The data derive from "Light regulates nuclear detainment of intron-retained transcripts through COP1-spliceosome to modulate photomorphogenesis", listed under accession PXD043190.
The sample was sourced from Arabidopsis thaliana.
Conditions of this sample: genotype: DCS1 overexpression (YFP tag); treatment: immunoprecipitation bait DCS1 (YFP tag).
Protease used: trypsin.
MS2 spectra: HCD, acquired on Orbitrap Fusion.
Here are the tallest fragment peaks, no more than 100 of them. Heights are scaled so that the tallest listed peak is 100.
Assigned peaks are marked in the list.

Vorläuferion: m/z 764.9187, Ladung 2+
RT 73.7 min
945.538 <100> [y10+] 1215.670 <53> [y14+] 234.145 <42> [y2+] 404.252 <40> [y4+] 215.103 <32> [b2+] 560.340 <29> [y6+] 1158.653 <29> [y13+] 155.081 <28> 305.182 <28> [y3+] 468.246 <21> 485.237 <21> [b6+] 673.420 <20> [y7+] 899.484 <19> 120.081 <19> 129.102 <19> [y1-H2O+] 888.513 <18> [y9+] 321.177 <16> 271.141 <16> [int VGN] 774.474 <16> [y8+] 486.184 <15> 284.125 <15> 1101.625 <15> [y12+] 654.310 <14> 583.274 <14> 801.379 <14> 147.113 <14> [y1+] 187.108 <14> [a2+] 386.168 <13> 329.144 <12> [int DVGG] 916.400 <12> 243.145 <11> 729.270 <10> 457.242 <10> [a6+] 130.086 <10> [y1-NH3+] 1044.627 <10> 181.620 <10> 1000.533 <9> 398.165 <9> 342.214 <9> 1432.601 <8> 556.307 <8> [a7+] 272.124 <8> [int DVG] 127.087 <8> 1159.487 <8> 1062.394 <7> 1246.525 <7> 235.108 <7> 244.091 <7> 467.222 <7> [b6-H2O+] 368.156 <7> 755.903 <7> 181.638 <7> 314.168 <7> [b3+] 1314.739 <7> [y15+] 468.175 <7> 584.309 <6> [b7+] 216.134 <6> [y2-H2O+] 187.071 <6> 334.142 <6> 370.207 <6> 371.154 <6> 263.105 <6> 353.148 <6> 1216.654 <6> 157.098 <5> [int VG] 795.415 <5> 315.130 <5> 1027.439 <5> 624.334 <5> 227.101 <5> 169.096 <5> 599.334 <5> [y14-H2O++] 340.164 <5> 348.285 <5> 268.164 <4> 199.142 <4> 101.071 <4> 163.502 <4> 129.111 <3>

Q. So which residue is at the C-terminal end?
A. The residue is lysine (K).

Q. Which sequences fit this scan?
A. VDVGGGVGNTLGVVASK 99%

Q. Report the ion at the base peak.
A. m/z: 945.538 | Ion: y10+ | Description: the last 10 residues (GNTLGVVASK), charge 1+

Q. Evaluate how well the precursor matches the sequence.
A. Theory gives m/z 764.9201; the error is then -1.8 ppm.

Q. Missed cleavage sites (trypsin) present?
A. The peptide contains none.

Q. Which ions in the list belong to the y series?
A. y1, y2, y3, y4, y6, y7, y8, y9, y10, y12, y13, y14 and y15.